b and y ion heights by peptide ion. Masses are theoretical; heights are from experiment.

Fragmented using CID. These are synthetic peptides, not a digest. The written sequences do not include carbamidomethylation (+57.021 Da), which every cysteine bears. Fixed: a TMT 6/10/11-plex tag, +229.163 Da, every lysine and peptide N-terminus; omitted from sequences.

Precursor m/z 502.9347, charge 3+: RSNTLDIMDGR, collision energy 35
175.119 2 y1
232.140 25 y2
344.701 1 b4^2+
347.167 1 y3
401.243 2 b5^2+
410.205 2 y7^2+
458.756 24 b6^2+
460.729 3 y8^2+
473.303 2 b2
478.208 4 y4
515.298 5 b7^2+
580.818 5 b8^2+
587.346 2 b3
591.292 8 y5
638.332 100 b9^2+
666.843 7 b10^2+
706.319 4 y6

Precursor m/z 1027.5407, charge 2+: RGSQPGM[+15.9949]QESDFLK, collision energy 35
376.276 14 y1
636.428 100 y3
658.383 14 b4
838.487 29 y5
1396.698 14 y10
1418.653 57 b11

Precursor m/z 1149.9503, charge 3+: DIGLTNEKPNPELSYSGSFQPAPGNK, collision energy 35
345.197 3 b1
376.276 3 y1
458.281 1 b2
490.319 2 y2
515.303 2 b3
547.340 1 y3
628.387 3 b4
644.393 39 y4
665.393 8 b8^2+
715.430 4 y5
729.434 2 b5
770.940 13 b10^2+
812.483 47 y6
819.467 2 b11^2+
843.477 2 b6
883.988 17 b12^2+
940.541 25 y7
954.489 4 y16^2+
972.520 7 b7
984.046 7 b14^2+
1060.036 5 y18^2+
1065.578 13 b15^2+
1087.610 7 y8
1109.094 11 b16^2+
1137.604 4 b17^2+
1174.642 3 y9
1181.121 10 b18^2+
1231.663 10 y10
1238.665 7 y19^2+
1254.655 15 b19^2+
1303.187 1 y20^2+
1318.695 100 y11
1329.778 14 b8
1360.208 4 y21^2+
1367.210 4 b21^2+
1402.729 33 b22^2+
1410.732 5 y22^2+
1467.274 1 y23^2+
1479.766 1 b24^2+
1481.759 4 y12
1495.785 5 y24^2+
1536.788 5 b25^2+
1540.874 7 b10
1552.327 9 y25^2+
1568.791 8 y13
1637.926 3 b11
1681.875 4 y14
1766.969 2 b12
1880.053 2 b13
1907.970 3 y16

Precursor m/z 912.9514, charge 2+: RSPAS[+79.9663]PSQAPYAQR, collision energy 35
303.178 3 y2
374.215 4 y3
386.271 13 b1
417.217 6 y7^2+
473.303 35 b2
509.259 6 y9^2+
537.278 9 y4
570.356 13 b3
592.758 9 y10^2+
596.290 5 b9^2+
628.277 5 y11^2+
634.331 34 y5
641.393 19 b4
644.816 13 b10^2+
676.803 14 y12^2+
705.368 30 y6
720.319 15 y13^2+
726.348 11 b11^2+
761.866 13 b12^2+
808.392 27 b5
825.896 44 b13^2+
833.426 56 y7
905.444 4 b6
992.476 1 b7
1017.511 100 y9
1120.535 15 b8
1184.510 9 y10
1191.572 22 b9
1255.547 4 y11
1288.625 2 b10
1352.599 10 y12
1439.631 6 y13
1522.725 2 b12
1650.784 12 b13

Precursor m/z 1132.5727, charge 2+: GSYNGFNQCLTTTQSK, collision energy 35
374.224 8 b2
376.276 32 y1
463.308 51 y2
537.287 25 b3
591.366 39 y3
648.345 4 y9^2+
651.330 53 b4
692.414 69 y4
708.351 40 b5
778.901 3 y11^2+
793.462 80 y5
855.420 56 b6
894.509 100 y6
969.463 72 b7
989.481 7 y15^2+
1007.593 47 y7
1097.521 62 b8
1167.624 66 y8
1257.552 40 b9
1295.683 40 y9
1370.636 49 b10
1409.726 69 y10
1471.684 53 b11
1556.794 19 y11
1572.731 31 b12
1613.815 40 y12
1673.779 9 b13
1727.858 16 y13
1801.838 18 b14
1888.870 11 b15
1890.922 10 y14
1977.954 5 y15

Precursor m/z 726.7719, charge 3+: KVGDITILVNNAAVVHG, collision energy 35
213.098 7 y2
277.158 3 y6^2+
294.218 3 b1^2+
312.167 7 y3
343.752 3 b2^2+
372.263 3 b3^2+
411.235 3 y4
429.776 48 b4^2+
440.735 1 y9^2+
482.272 4 y5
486.318 7 b5^2+
497.277 4 y10^2+
536.842 21 b6^2+
553.309 4 y6
553.819 4 y11^2+
587.428 6 b1
593.384 32 b7^2+
604.343 3 y12^2+
649.926 54 b8^2+
660.885 7 y13^2+
667.352 8 y7
686.497 6 b2
699.460 89 b9^2+
718.399 6 y14^2+
756.482 31 b10^2+
781.395 11 y8
796.444 1 y16^2+
813.503 24 b11^2+
849.022 66 b12^2+
858.545 7 b4
880.464 14 y9
884.540 100 b13^2+
934.074 86 b14^2+
971.629 3 b5
983.609 55 b15^2+
993.548 10 y10
1072.677 3 b6
1106.632 4 y11
1185.761 6 b7
1207.679 1 y12
1298.845 7 b8
1320.763 8 y13
1397.913 4 b9

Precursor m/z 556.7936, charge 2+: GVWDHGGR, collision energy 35
175.119 3 y1
287.192 3 b1
386.260 4 b2
412.716 2 b5^2+
426.221 96 y4
441.227 3 b6^2+
469.738 4 b7^2+
541.248 4 y5
572.339 2 b3
687.366 100 b4
727.327 2 y6
824.425 2 b5
938.468 3 b7

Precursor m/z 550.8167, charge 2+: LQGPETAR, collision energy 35
175.119 40 y1
246.156 7 y2
287.153 2 y5^2+
315.664 24 y6^2+
343.254 53 b1
347.204 67 y3
471.313 60 b2
476.246 4 y4
528.334 58 b3
573.299 15 y5
625.387 4 b4
630.321 51 y6
754.430 100 b5
758.379 62 y7
855.477 35 b6
926.514 47 b7

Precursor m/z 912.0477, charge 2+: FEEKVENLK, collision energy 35
376.276 100 y1
377.239 28 b1
489.360 64 y2
506.281 36 b2
546.329 14 b5^2+
594.889 44 y6^2+
603.403 78 y3
610.850 31 b6^2+
635.324 39 b3
659.411 78 y7^2+
667.871 53 b7^2+
723.932 86 y8^2+
724.414 17 b8^2+
732.445 75 y4
831.514 67 y5
992.582 56 b4
1091.650 42 b5
1188.772 56 y6
1220.693 72 b6
1317.814 25 y7
1334.736 50 b7
1446.857 56 y8
1447.820 100 b8

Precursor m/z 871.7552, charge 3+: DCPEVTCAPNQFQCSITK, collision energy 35
295.707 1 y3^2+
345.197 8 b1
376.276 50 y1
419.239 1 y5^2+
477.323 71 y2
483.268 4 y6^2+
505.228 9 b2
556.802 7 y7^2+
590.407 15 y3
602.281 5 b3
620.831 7 y8^2+
677.440 23 y4
726.379 100 y10^2+
731.323 18 b4
761.898 39 y11^2+
830.392 64 b5
837.470 37 y5
841.913 29 y12^2+
892.437 18 y13^2+
931.439 18 b6
941.971 4 y14^2+
965.529 23 y6
1006.493 2 y15^2+
1091.470 29 b7
1112.597 13 y7
1135.034 3 y17^2+
1162.507 77 b8
1240.656 4 y8
1259.560 1 b9
1354.699 2 y9
1373.603 2 b10
1451.751 8 y10
1501.661 5 b11
1522.789 2 y11
1648.730 5 b12
1776.788 3 b13

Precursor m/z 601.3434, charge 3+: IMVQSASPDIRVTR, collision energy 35
175.119 2 y1
266.172 1 y4^2+
276.167 2 y2
322.714 100 y5^2+
343.254 5 b1
375.235 5 y3
428.754 3 y7^2+
472.270 4 y8^2+
474.295 10 b2
507.788 1 y9^2+
551.304 3 y10^2+
573.363 12 b3
615.333 2 y11^2+
644.420 5 y5
664.868 5 y12^2+
701.422 7 b4
714.398 4 b11^2+
730.388 15 y13^2+
759.447 1 y6
763.932 2 b12^2+
788.454 5 b5
814.456 12 b13^2+
856.500 3 y7
859.491 4 b6
943.532 1 y8
946.523 7 b7
1158.603 23 b9

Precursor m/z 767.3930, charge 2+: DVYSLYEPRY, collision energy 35
345.197 15 b1
435.235 74 y3
444.266 10 b2
545.764 3 y8^2+
564.278 3 y4
595.298 2 y9^2+
607.329 10 b3
676.856 14 b9^2+
694.361 12 b4
727.341 9 y5
807.445 17 b5
840.425 4 y6
927.457 10 y7
970.508 23 b6
1090.520 12 y8
1099.551 100 b7
1189.589 11 y9